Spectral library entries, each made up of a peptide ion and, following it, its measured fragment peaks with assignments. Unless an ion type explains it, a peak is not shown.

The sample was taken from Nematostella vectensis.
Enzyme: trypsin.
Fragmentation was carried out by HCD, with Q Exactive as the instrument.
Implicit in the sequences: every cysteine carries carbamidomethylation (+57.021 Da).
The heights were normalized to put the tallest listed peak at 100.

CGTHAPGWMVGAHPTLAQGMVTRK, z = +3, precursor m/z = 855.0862
181.109 5 internal-HA-CO
209.103 12 internal-HA
235.118 4 internal-HP
239.115 3 internal-TH
266.124 5 internal-GAH
319.108 4 b3
341.159 4 internal-PGW
428.170 9 a4
438.152 4 b4-H2O
456.164 15 b4
472.201 5 internal-PGWM
499.208 34 a5
509.190 5 b5-H2O
527.203 61 b5
601.344 16 y11²⁺
660.860 5 y12-H2O²⁺
669.864 9 y12²⁺
681.793 20 b13²⁺
691.387 10 y6
733.893 11 y14²⁺
819.447 7 y7
849.084 19 precursor-H2O³⁺
849.418 33 precursor-NH3³⁺
867.352 4 b8
890.489 16 y8
998.394 5 b9
1003.569 5 y9
1010.023 9 y19-H2O²⁺
1019.028 96 y19²⁺
1054.549 19 y20²⁺
1097.465 3 b10
1104.602 9 y10
1184.652 3 y11-NH3
1201.672 100 y11
1225.520 26 b12
1338.714 14 y12
1466.776 11 y14
Probability: 99%

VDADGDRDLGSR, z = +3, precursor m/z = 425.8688
112.087 3 imm(R-NH3)
158.092 4 y1-NH3
159.076 5 internal-DA-CO
175.119 12 y1
187.071 4 internal-DA
187.108 19 a2
215.102 19 b2
302.145 1 y3-NH3
319.170 3 y3
352.196 16 y6²⁺
429.707 1 y8-NH3²⁺
432.256 17 y4
438.220 72 y8²⁺
444.186 3 internal-DGDR
487.223 3 y9-NH3²⁺
495.733 10 y9²⁺
522.244 3 y10-H2O²⁺
522.741 4 y10-NH3²⁺
531.252 76 y10²⁺
547.280 4 y5
579.759 11 y11-H2O²⁺
588.765 100 y11²⁺
686.353 1 y6-NH3
Probability: 99%

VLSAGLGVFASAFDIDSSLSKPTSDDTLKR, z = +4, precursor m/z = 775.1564
213.160 50 b2
216.098 16 internal-SAG
300.189 12 b3
304.165 13 internal-GVF
517.347 19 y4
632.369 16 y5
679.413 12 b8-H2O
697.421 17 b8
724.390 18 y13²⁺
767.904 35 y14²⁺
825.419 57 y15²⁺
881.961 35 y16²⁺
939.476 55 y17²⁺
1013.011 68 y18²⁺
1032.529 100 y9
1048.523 21 y19²⁺
1049.027 39 y19²⁺ iso1
1092.044 68 y20²⁺
1127.563 47 y21²⁺
1160.618 15 y10
1192.586 11 y22-NH3²⁺
1201.101 57 y22²⁺
1247.644 11 y11
1279.145 16 y24²⁺
Probability: 99%